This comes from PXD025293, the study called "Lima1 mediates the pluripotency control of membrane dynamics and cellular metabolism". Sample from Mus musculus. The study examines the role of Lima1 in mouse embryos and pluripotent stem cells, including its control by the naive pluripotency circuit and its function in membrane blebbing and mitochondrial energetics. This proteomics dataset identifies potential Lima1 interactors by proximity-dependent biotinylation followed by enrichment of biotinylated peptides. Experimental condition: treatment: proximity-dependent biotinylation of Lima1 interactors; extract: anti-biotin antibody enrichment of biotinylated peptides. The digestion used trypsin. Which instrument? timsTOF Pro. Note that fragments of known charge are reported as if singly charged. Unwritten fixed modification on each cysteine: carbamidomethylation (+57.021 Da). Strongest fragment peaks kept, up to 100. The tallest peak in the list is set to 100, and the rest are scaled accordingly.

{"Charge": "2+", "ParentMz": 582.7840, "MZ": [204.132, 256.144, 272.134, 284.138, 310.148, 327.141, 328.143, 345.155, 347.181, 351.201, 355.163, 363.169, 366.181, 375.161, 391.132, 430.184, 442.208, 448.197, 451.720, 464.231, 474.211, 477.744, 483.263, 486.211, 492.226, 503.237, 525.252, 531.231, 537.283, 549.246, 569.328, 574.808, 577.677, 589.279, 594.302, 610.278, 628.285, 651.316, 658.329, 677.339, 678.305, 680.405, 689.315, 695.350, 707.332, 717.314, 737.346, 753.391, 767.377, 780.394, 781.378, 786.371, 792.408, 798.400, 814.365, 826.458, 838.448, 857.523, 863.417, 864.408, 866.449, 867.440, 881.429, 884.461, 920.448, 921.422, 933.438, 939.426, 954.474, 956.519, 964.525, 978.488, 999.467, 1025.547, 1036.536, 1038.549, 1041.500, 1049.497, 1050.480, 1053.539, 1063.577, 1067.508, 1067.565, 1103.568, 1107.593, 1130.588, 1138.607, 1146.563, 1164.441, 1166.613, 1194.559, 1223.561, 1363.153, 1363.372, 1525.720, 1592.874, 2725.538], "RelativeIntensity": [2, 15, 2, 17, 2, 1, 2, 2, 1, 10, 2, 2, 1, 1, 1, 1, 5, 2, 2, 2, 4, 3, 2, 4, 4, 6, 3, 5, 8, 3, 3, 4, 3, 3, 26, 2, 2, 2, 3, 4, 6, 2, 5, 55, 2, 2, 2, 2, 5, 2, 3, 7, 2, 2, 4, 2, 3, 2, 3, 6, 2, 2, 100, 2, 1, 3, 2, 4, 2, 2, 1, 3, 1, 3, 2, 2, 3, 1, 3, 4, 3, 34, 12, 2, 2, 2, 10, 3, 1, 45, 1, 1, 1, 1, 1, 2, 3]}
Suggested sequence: PWWTGWFGK
Probability correct: 0.99
Mods: none; Monoisotopic mass: 1163.5553 Da; Precursor error: -1.5 ppm; Explained intensity: 58%; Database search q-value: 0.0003; Source protein: Splicing factor 1 (Sf1, Q64213); Position in protein: 643-651; Organism: Mus musculus; Stretches of unproven order: G8-K9
Peak assignments:
881.43: y7
695.35: y6
1067.51: y8
594.30: y5
284.14: b2
256.14: a2
351.20: y3
537.28: y4
786.37: a6
864.41: y7-NH3
531.23: internal WWTG
492.23: internal TGWF
814.37: b6
474.21: internal WWT
677.34: y6-H2O
1050.48: y8-NH3
525.25: y8-H2O++
863.42: y7-H2O
345.16: internal WTG
610.28: b5-H2O
628.29: b5
204.13: y2
448.20: internal GWFG
1049.50: y8-H2O